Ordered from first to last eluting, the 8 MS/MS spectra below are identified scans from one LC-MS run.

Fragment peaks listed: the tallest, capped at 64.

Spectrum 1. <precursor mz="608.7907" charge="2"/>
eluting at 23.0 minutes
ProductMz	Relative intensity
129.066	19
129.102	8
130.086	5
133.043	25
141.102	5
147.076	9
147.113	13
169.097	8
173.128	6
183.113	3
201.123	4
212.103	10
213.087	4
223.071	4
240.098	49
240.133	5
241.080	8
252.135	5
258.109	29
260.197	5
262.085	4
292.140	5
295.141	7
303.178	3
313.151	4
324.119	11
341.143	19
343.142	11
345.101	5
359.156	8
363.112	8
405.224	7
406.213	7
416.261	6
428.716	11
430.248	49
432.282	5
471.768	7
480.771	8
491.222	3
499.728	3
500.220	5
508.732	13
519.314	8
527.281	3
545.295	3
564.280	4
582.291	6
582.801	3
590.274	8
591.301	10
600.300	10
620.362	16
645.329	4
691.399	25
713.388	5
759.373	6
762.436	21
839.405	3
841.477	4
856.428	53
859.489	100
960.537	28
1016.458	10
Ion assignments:
- y3, 303.18
- y4, 416.26
- y6, 645.33
- y7, 759.37
- y8, 856.43
- y8++, 428.72
- y9, 1016.46
- y9++, 508.73
- b2, 201.12
- y8-NH3, 839.41
- y9-H2O++, 499.73
- y9-NH3++, 500.22
- b2-H2O, 183.11
- b3-H2O, 343.14
- a2, 173.13
- imm. C(cam), 133.04
Assignment: VTC[+57.0215]PNNDLAGR
Match confidence: very high, 99%
Calculated monoisotopic mass: 1215.5666 Da
Backbone bonds with an ion: 6 of 10

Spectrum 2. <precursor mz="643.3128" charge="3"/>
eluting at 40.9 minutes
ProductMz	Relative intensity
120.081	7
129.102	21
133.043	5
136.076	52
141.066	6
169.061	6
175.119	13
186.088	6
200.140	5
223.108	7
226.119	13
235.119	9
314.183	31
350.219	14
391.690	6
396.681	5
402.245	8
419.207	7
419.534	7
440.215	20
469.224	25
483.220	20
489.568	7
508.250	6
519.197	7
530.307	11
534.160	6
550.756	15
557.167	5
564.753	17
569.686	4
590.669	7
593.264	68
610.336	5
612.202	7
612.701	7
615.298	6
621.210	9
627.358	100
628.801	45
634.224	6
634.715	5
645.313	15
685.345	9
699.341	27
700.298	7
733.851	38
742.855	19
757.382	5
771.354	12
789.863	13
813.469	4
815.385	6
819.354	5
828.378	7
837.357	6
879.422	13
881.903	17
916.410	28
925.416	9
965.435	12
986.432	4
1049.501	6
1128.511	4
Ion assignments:
- y1, 175.12
- y4, 508.25
- y5, 645.31
- y6++, 391.69
- y7, 879.42
- y7++, 440.22
- y13++, 789.86
- b3, 350.22
- b9, 1049.50
- imm. F, 120.08
Assignment: LVHPLDQMDPHHFEGR
Match confidence: high, 90%
Calculated monoisotopic mass: 1926.9159 Da
Backbone bonds with an ion: 6 of 15

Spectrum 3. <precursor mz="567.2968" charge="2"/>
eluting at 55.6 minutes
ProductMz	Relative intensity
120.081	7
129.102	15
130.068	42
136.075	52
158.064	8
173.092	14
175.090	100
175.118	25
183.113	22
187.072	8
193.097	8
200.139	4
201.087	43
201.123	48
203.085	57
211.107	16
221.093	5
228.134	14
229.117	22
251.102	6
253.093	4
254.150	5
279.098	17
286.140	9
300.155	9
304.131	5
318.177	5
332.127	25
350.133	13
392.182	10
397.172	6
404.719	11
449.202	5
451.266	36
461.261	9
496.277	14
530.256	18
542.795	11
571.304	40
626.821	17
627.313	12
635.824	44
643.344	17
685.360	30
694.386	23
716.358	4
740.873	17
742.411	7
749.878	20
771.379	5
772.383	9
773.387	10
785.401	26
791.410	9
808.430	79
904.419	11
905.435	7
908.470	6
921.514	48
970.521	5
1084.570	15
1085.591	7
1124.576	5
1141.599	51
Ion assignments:
- y3, 318.18
- y5, 530.26
- y6, 643.34
- y7, 742.41
- y9, 970.52
- b2, 279.10
- b3, 392.18
- y1-H2O, 129.10
- a2, 251.10
- imm. Y, 136.08
Assignment: YDLVLPDGNK
Match confidence: high, 90%
Calculated monoisotopic mass: 1132.5764 Da
Backbone bonds with an ion: 6 of 9
Likely interfering peptide: MAEVEGYINKDYLR [z=3] - y1 175.12, b2 203.09, b3 332.13, y3 451.27, y5 694.39, y6 808.43, y7 921.51, y9 1141.60

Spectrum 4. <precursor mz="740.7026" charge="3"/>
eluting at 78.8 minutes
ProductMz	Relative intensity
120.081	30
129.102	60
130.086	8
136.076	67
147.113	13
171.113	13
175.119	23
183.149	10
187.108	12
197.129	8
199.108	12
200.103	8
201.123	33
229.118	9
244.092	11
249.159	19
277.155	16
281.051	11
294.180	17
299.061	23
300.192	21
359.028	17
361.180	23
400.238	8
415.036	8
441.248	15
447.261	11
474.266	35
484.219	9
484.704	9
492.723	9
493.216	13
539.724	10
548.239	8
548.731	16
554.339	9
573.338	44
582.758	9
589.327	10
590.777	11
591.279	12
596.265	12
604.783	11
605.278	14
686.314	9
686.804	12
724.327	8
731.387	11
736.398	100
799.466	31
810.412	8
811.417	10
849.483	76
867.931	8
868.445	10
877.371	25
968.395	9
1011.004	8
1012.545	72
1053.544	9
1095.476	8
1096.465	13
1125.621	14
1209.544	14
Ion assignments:
- y1, 175.12
- y3, 361.18
- y4, 474.27
- y5, 573.34
- y6, 736.40
- y7, 849.48
- y8, 1012.55
- y9, 1125.62
- b2, 229.12
- b6, 724.33
- b9, 1095.48
- b9++, 548.24
- b10++, 604.78
- b11++, 686.31
- b9-NH3++, 539.72
- b10-NH3++, 596.27
- a2, 201.12
- int(LG), 171.11
- int(DQ), 244.09
- int(LY-CO), 249.16
- int(LY), 277.16
- imm. Y, 136.08
Assignment: DIKHDDQDQLYLYVLGER
Match confidence: very high, 99%
Calculated monoisotopic mass: 2219.0859 Da
Backbone bonds with an ion: 10 of 17

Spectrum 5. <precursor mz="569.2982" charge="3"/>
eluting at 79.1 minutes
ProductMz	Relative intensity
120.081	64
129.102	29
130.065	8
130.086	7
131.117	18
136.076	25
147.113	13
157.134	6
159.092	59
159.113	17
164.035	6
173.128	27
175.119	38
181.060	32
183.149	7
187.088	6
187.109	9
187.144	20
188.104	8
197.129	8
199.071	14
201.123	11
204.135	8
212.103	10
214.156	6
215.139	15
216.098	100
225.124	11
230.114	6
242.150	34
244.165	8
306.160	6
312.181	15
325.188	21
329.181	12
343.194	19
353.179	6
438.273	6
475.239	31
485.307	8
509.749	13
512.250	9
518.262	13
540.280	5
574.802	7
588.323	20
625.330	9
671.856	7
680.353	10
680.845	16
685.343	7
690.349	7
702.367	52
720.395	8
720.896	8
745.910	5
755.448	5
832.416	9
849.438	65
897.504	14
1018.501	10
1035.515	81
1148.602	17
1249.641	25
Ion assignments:
- y1, 175.12
- y2, 312.18
- y3, 475.24
- y4, 588.32
- y5, 702.37
- y6, 849.44
- y7, 1035.52
- y7++, 518.26
- y8, 1148.60
- y8++, 574.80
- y9, 1249.64
- y9++, 625.33
- y11++, 745.91
- b2, 216.10
- b3, 329.18
- y5-NH3, 685.34
- y6-NH3, 832.42
- y7-NH3, 1018.50
- y7-NH3++, 509.75
- y10-H2O++, 680.35
- y10-NH3++, 680.85
- b2-NH3, 199.07
- b5-H2O, 540.28
- a2, 188.10
- int(TI-CO), 187.14
- int(TI-H2O), 197.13
- int(QT-H2O), 212.10
- int(QL-CO), 214.16
- int(TI), 215.14
- int(QT), 230.11
- int(QL), 242.15
- int(LQT-H2O), 325.19
- int(LQT), 343.19
- imm. F, 120.08
- imm. Y, 136.08
- imm. W, 159.09
Assignment: SQLQTIWFNLYHR
Match confidence: very high, 99%
Calculated monoisotopic mass: 1704.8736 Da
Backbone bonds with an ion: 11 of 12

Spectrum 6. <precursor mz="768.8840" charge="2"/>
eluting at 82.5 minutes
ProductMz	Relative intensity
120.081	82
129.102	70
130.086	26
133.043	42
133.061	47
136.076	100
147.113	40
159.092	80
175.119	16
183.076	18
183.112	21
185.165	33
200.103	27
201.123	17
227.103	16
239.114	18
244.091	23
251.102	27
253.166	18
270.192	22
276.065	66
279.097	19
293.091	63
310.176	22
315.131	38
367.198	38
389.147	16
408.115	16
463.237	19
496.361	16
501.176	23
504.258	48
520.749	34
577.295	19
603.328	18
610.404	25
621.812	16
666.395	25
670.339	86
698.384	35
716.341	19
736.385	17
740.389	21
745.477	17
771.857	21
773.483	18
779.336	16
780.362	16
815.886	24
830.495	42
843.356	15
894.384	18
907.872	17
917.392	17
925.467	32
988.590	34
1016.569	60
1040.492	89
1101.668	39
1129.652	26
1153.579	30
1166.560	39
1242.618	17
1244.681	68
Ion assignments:
- y1, 133.06
- y2, 293.09
- y3, 408.12
- b2, 270.19
- b4, 496.36
- b5, 610.40
- b7, 830.50
- b8, 1016.57
- b9, 1129.65
- b10, 1244.68
- y2-NH3, 276.07
- b2-NH3, 253.17
- int(LDC[+57.0215]), 389.15
- imm. C(cam), 133.04
- imm. Y, 136.08
- imm. W, 159.09
Assignment: RILLNYGWLDC[+57.0215]N
Match confidence: very high, 99%
Calculated monoisotopic mass: 1535.7555 Da
Backbone bonds with an ion: 8 of 11

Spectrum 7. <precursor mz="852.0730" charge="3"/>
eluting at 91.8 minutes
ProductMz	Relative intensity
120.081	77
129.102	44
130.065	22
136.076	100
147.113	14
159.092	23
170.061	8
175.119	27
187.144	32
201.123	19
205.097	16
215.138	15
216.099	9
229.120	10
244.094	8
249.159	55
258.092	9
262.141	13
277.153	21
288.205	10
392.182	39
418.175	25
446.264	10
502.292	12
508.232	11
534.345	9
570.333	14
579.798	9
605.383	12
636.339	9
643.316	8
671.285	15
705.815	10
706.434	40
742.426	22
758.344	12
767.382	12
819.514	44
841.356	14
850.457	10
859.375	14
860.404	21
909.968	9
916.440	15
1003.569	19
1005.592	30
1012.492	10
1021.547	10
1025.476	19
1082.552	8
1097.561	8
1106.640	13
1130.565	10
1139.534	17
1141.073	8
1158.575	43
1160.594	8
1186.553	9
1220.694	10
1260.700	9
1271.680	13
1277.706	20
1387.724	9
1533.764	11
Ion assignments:
- y1, 147.11
- y2, 262.14
- y4, 446.26
- y11, 1158.58
- y11++, 579.80
- y12, 1271.68
- y12++, 636.34
- y14, 1533.76
- y14++, 767.38
- y15++, 860.40
- y18++, 1025.48
- y20++, 1139.53
- b2, 277.15
- b3, 392.18
- y1-H2O, 129.10
- y8-NH3, 916.44
- a2, 249.16
- int(LS), 201.12
- int(DQ-CO), 216.10
- int(LD), 229.12
- int(DQ), 244.09
- imm. F, 120.08
- imm. Y, 136.08
- imm. W, 159.09
Assignment: YLDLSDQWFDLPAGTRDDALDK
Match confidence: high, 90%
Calculated monoisotopic mass: 2553.2023 Da
Backbone bonds with an ion: 10 of 21
Likely interfering peptide: HQNGAYSTFGSGAGNTWLTAFVLR [z=3] - y1 175.12, y2 288.21, b6 671.29, y7 819.51, b8 859.38, y8 1005.59, y9 1106.64, y11 1277.71

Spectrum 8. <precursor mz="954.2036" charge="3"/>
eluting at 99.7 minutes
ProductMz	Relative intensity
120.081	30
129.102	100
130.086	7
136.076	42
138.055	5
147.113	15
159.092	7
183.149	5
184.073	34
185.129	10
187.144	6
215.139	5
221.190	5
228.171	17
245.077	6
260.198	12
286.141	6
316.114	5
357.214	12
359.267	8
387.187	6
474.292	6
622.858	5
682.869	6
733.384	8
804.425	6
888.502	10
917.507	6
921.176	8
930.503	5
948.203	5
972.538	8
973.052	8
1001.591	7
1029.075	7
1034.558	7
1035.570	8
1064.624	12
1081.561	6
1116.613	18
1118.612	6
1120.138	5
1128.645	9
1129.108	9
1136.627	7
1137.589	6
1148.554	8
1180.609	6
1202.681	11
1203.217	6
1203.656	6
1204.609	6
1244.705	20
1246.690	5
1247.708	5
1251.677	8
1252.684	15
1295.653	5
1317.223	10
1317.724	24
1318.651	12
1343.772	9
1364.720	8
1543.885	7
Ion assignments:
- y1, 147.11
- y2, 260.20
- y3, 359.27
- y4, 474.29
- y8, 888.50
- y9, 1001.59
- y10, 1116.61
- y11, 1244.71
- y11++, 622.86
- y12, 1343.77
- y14, 1543.89
- y18++, 972.54
- y19++, 1029.08
- y20++, 1064.62
- y21++, 1128.65
- y23++, 1252.68
- y24++, 1317.22
- y25+++, 921.18
- b2, 228.17
- b3, 357.21
- b6, 733.38
- b7, 804.43
- b8, 917.51
- b11, 1204.61
- b12, 1317.72
- b17++, 930.50
- b23++, 1251.68
- y1-H2O, 129.10
- y1-NH3, 130.09
- y21-NH3++, 1120.14
- precursor-H2O+++, 948.20
- int(AI), 185.13
- int(IT-CO), 187.14
- int(IT), 215.14
- int(DALS), 387.19
- imm. F, 120.08
Assignment: VKETFQAITDALSLVKDLSEVVDVLK
Match confidence: very high, 99%
Calculated monoisotopic mass: 2859.5845 Da
Backbone bonds with an ion: 18 of 25

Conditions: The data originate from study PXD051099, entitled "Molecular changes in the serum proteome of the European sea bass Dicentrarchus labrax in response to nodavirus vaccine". This one is from Dicentrarchus labrax. Recorded for this sample: material: blood serum. The proteins had been digested by trypsin. Mass spectrometer used: Orbitrap Exploris 480.